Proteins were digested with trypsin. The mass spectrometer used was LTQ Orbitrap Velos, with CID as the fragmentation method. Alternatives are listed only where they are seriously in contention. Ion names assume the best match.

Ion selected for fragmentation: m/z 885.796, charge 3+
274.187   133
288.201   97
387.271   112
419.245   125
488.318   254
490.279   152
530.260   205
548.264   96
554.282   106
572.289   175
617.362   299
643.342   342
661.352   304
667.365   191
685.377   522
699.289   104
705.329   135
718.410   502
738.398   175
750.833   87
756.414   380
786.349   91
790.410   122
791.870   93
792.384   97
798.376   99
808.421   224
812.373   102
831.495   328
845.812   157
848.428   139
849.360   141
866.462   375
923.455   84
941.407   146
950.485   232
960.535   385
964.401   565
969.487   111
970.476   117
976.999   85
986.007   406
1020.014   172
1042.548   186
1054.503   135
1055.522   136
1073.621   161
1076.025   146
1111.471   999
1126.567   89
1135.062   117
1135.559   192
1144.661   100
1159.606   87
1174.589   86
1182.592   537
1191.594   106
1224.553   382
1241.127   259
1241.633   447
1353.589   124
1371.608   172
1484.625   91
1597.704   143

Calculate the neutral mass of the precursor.
M = (m/z − 1.00728) × 3 = 2654.366 Da.

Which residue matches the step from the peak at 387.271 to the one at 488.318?
The gap comes to 101.047. The residue that fits is threonine (T), residue mass 101.048.

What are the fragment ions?
274.187 -> y2; 387.271 -> y3; 488.318 -> y4; 554.282 -> b5-H2O; 572.289 -> b5; 617.362 -> y5; 667.365 -> b6-H2O; 685.377 -> b6; 718.410 -> y6; 738.398 -> b7-H2O; 756.414 -> b7; 831.495 -> y7; 866.462 -> b8-H2O; 950.485 -> y17^2; 960.535 -> y8; 976.999 -> y18-H2O^2; 986.007 -> y18^2; 1042.548 -> y19^2; 1073.621 -> y9; 1144.661 -> y10

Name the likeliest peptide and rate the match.
TEDLLIAQPDTGEQALEITETLVR - secure